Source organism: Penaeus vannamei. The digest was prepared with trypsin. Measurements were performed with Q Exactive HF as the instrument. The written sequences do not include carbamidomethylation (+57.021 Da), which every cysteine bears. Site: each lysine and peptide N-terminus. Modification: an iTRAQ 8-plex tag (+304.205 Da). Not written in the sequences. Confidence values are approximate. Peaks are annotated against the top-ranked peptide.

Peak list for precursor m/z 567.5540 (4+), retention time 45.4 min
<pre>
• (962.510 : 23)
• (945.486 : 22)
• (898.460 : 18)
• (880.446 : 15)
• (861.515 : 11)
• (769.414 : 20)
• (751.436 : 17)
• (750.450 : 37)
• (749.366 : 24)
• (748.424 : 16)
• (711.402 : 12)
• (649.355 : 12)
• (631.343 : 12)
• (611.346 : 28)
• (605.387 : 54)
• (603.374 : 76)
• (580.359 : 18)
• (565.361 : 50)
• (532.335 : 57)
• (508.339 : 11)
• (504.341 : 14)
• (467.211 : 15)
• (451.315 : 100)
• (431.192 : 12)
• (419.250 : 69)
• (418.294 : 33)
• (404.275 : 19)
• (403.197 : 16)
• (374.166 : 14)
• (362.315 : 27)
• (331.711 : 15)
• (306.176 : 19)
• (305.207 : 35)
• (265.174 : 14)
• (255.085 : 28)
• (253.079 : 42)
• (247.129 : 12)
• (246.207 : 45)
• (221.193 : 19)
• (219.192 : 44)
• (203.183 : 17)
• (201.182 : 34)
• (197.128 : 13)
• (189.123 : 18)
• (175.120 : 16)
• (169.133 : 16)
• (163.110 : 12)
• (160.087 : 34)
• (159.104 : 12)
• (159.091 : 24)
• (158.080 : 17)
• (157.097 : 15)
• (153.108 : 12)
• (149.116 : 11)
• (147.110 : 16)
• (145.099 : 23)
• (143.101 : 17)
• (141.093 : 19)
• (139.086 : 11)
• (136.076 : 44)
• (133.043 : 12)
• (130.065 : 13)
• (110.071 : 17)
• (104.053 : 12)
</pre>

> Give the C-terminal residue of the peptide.
K, that is, lysine.

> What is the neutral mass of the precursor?
2266.187 Da [(m/z − 1.00728) × 4].

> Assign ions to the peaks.
451.315: y1 +K
611.346: y2 +C
306.176: y2++
769.414: y4 +GT
898.460: y5 +E
419.250: b1 +N
532.335: b2 +L
603.374: b3 +A
750.450: b4 +F
880.446: y5-H2O
504.341: a2
374.166: int. STNA
133.043: imm. C(cam)

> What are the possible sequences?
NLAFFSTNAVEGTCK
Match probability: 0.99